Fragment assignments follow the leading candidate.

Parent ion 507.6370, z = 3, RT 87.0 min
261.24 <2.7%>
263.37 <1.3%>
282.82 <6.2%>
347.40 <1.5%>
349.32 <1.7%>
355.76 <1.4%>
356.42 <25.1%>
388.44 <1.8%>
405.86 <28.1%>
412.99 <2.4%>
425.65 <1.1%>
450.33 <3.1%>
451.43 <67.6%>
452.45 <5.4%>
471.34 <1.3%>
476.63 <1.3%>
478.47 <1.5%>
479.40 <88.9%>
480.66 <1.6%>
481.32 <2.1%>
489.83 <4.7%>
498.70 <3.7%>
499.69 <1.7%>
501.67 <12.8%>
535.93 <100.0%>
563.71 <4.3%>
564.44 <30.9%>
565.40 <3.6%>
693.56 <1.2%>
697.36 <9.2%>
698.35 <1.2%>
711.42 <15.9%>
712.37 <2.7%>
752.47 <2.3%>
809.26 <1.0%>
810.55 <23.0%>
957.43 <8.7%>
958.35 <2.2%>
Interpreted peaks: y2^2+ = 282.82, y3^2+ = 356.42, b4^2+ = 405.86, y4^2+ = 412.99, y1 = 451.43, y1 iso1 = 452.45, b5^2+ = 479.40, prec-H2O^3+ = 501.67, b6^2+ = 535.93, y2 = 564.44, y2 iso1 = 565.40, b3 = 697.36, b3 iso1 = 698.35, y3 = 711.42, y3 iso1 = 712.37, b4 = 810.55, b5 = 957.43, b5 iso1 = 958.35
Candidates:
1. [TMTpro]-DNYLFLK[TMTpro], 0.99
Modified residues: a TMTpro tag on the N-terminus and a TMTpro tag on K7
Molecular formula: C60[13C]14H115N11[15N]4O18
Monoisotopic mass: 1519.8896 Da
Mass error: -0.3 ppm
Share of listed intensity explained: 91%
Bond coverage: 4 of 6
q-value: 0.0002
Source protein: Protein-arginine deiminase type-2 (PADI2, Q9Y2J8)
Location: 316-322
Observed mass: 1519.889 Da

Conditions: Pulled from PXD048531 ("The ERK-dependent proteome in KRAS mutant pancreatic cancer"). The biological material was derived from Homo sapiens. Sample details: material: cultured cells; health: pancreatic ductal adenocarcinoma (KRAS mutant); extract: total peptides (global proteome); multiplexed conditions: SCH772984 1 uM vs vehicle (DMSO), 1 h and 24 h; fraction: 16. Digestion was done with trypsin. Peptides were fragmented with CID and the spectra were recorded on Orbitrap Fusion Lumos. Fragment masses are of low resolution, good to about 0.5 m/z.